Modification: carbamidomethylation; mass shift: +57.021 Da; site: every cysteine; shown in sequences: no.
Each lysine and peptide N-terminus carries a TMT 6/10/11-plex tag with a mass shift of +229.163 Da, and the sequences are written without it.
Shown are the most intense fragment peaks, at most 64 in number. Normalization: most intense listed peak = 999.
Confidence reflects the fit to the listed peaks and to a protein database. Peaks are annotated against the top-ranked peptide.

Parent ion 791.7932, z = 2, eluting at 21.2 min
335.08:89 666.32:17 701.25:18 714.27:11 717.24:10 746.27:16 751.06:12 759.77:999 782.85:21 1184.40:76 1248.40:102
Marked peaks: y2 (335.08) | b3 (666.32) | b7 (1248.40) | parent-H2O^2 (782.85)
Ranking:
#1 FCEM(+15.99)CCDCR | 90%
Modifications: oxidation on M4
Chemical formula: C57[13C]4H96N17[15N]O21S5
Monoisotopic mass: 1581.5706 Da
Share of listed intensity explained: 17%
Bond coverage: 2 of 8
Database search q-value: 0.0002
Taxon: Homo sapiens
Residues the ladder does not order: F1-E3, M4-D7, C8-R9

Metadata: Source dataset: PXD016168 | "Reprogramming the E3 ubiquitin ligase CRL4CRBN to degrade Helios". Organism of origin: Homo sapiens. Recorded for this sample: run type: fraction series; strain: Jurkat; material: cells; health: T-cell acute lymphoblastic leukemia cell line; time: 4 hours; tmt channels: vehicle (DMSO) x3, ALV1 1 µM, ALV2 1 µM; fraction: 7. Digestion of the proteins employed trypsin. MS/MS on Orbitrap Fusion Lumos, fragmentation by CID. The fragment scans are low resolution (about ±0.5 m/z).